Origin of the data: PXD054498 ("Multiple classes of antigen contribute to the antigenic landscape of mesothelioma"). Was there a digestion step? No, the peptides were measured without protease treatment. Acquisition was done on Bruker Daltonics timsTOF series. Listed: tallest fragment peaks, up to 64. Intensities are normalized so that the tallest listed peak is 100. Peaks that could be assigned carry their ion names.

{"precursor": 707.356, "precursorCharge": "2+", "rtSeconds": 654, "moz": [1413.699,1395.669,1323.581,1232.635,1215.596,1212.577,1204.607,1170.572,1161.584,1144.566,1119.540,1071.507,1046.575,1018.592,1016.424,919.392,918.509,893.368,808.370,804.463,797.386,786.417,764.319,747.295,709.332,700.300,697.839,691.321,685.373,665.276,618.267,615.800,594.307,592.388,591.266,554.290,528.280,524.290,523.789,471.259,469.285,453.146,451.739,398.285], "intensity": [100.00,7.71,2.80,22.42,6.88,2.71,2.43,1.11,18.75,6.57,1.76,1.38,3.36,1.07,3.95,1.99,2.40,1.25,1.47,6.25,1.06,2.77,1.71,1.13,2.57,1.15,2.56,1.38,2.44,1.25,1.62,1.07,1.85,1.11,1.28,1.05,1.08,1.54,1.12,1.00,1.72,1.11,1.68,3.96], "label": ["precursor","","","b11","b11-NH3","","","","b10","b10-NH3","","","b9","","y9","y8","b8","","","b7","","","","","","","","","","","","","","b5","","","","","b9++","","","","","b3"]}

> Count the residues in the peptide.
A total of 12 residues.

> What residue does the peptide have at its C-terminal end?
Tyrosine, written Y.

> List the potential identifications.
{"KLRPPPDNQDAY": "99%"}

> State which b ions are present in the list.
b3, b5, b7, b8, b9, b10 and b11.

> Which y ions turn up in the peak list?
y8 and y9.